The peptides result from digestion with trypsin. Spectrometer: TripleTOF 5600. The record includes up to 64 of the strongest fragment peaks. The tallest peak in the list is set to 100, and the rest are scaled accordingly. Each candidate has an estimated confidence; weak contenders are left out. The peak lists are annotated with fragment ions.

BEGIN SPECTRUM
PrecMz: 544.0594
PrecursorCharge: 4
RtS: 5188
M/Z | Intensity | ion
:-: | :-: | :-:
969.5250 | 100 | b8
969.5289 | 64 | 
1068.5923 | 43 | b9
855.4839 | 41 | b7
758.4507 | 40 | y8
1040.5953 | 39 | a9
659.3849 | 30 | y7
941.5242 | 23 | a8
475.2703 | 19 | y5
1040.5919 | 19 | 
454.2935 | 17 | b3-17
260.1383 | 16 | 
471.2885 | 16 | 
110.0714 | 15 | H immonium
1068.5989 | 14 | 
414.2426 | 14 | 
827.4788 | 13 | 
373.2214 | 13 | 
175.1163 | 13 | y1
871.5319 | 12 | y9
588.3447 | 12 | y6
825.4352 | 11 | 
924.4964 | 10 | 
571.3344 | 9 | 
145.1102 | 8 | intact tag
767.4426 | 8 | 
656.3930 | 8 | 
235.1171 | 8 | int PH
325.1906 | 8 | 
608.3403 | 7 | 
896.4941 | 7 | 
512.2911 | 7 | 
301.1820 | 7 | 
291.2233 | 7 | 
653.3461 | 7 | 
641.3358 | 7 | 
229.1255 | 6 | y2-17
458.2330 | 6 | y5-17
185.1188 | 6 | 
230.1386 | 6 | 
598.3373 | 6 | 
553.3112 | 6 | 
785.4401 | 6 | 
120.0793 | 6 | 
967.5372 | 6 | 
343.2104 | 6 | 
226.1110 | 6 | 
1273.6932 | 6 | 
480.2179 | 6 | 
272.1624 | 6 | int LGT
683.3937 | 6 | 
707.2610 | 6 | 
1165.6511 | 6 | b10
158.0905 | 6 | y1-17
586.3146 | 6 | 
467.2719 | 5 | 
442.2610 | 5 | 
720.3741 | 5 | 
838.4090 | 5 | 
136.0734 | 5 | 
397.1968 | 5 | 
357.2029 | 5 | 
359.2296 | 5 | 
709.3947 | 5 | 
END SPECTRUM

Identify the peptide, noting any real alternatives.
[+144.1021]-GLRPGTENVPHIVALGTAAR [confident]

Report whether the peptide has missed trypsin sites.
No missed sites.

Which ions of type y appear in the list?
y1, y5, y6, y7, y8 and y9.